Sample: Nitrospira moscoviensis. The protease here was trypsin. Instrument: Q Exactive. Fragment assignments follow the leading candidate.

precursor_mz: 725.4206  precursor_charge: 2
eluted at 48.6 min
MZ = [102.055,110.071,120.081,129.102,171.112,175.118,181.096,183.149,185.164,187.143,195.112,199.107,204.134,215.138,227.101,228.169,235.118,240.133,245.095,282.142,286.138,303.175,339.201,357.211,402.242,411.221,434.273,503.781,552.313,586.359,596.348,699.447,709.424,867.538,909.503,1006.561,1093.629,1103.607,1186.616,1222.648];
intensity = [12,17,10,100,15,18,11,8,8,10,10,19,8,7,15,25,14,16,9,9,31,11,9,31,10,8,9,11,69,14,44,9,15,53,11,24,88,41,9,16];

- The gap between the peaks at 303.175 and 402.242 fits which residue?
  That is a gap of 99.067, so it matches valine (V) (residue mass 99.068).

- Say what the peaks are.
  y1 +R at 175.118; y3 +GA at 303.175; y4 +V at 402.242; y6 +AL at 586.359; y7 +L at 699.447; y9 +PA at 867.538; y9^2 at 434.273; y11 +PE at 1093.629; b2 +VK at 228.169; b3 +E at 357.211; b3-H2O at 339.201; EPAL internal at 411.221; Imm-E at 102.055

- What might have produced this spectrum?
  VKEPEPALALVGAR (confidence 99%)
Probable second peptide in the scan: TPM[Oxidation]PPAELPPVAGR [z=2] - b2 at 199.107; y6 at 596.348; y9 at 909.503; y10 at 1006.561; y11 at 1103.607